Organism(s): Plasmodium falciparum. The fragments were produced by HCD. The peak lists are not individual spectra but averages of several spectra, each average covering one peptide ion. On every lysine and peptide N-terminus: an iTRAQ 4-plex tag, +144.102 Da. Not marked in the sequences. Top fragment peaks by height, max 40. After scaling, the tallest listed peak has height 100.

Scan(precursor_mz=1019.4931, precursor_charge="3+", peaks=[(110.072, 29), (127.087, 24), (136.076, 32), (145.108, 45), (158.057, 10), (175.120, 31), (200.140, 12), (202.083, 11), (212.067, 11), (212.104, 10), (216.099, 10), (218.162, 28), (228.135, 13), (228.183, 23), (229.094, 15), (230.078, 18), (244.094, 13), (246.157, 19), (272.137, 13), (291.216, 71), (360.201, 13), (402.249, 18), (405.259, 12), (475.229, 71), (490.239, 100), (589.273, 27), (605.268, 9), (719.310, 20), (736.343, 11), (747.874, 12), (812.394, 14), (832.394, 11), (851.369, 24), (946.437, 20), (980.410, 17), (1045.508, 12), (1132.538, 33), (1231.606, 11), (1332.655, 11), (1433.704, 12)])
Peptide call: TNDNFDEIEKETTVSVNINDSNNR
ID confidence: confident, 99%
Modified residues: only the fixed ones; Bonds covered: 19 of 23
Annotation:
ion	m/z
tag ion	145.108
y1	175.120
internal-NI-CO	200.140
internal-SN	202.083
a1	218.162
internal-NI	228.135
internal-NN	229.094
internal-ND	230.078
b1	246.157
y2-NH3	272.137
b2	360.201
internal-EK	402.249
b3	475.229
y4	490.239
b4	589.273
y5	605.268
y6	719.310
b5	736.343
b10²⁺	747.874
b11²⁺	812.394
y7	832.394
b6	851.369
y8	946.437
b7	980.410
y9	1045.508
y10	1132.538
y11	1231.606
y12	1332.655
y13	1433.704